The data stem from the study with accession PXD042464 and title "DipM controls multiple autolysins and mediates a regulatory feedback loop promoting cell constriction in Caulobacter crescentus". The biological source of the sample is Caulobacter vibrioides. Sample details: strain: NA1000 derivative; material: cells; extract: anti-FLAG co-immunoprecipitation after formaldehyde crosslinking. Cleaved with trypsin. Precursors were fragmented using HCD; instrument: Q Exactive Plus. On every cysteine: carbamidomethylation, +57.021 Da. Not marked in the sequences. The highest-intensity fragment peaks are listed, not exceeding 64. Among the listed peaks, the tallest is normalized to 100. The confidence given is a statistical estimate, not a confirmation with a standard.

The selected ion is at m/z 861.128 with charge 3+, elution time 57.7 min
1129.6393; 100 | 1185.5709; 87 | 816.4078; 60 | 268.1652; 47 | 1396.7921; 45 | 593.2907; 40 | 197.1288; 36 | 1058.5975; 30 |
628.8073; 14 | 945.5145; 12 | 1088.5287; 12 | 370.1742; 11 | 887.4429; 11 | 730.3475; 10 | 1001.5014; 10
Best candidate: AALSAIRDFIAPVAPSNAPDLSEGAK 90%
Mods: none
Chemical formula: C114H185N31O37
Matched intensity: 96%
Backbone bonds with an ion: 8 of 25
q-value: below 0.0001
Stretches of unproven order: A1-F9, P12-V13, S16-N17, P19-K26
Fragment matches: 197.1288 PV internal, 268.1652 APV internal, 370.1742 APSN internal, 593.2907 y(12)++, 628.8073 y(13)++, 816.4078 y(8), 887.4429 y(9), 945.5145 b(9), 1058.5975 b(10), 1088.5287 y(11), 1129.6393 b(11), 1185.5709 y(12), 1396.7921 b(14)